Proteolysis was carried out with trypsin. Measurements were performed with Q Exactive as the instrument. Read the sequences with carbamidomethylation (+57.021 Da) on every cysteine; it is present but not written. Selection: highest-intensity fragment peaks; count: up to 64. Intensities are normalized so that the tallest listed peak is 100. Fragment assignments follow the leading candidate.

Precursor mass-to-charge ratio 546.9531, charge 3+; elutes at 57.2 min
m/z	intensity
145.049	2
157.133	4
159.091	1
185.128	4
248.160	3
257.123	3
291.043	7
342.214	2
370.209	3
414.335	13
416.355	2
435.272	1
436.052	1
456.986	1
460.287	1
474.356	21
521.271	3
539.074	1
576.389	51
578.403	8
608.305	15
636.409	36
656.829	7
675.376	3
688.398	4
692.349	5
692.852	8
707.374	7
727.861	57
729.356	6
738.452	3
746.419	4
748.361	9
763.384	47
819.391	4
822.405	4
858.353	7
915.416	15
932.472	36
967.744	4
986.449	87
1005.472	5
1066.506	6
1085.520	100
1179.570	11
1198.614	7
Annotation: {"248.160": "y(2) +TK", "521.271": "y(4) +SW", "608.305": "y(5) +S", "707.374": "y(6) +V", "915.416": "y(8) +AD(na)", "986.449": "y(9) +A", "1085.520": "y(10) +V", "1198.614": "y(11) +I", "656.829": "y(12)^2 +N", "692.349": "y(13)^2 +A", "727.861": "y(14)^2 +A", "763.384": "y(15)^2 +A", "185.128": "b(2) +LA", "932.472": "b(10)", "157.133": "a(2)", "257.123": "int(AAN)", "370.209": "int(AANI)", "159.091": "immonium W", "692.852": "y(13)^2 iso1"}
Likeliest peptide: LAAANIVAADVSSWTK plus a sodium ion in place of a proton (+21.982 Da), site not determined
Certainty: very likely, 90%
Measured neutral mass: 1637.837 Da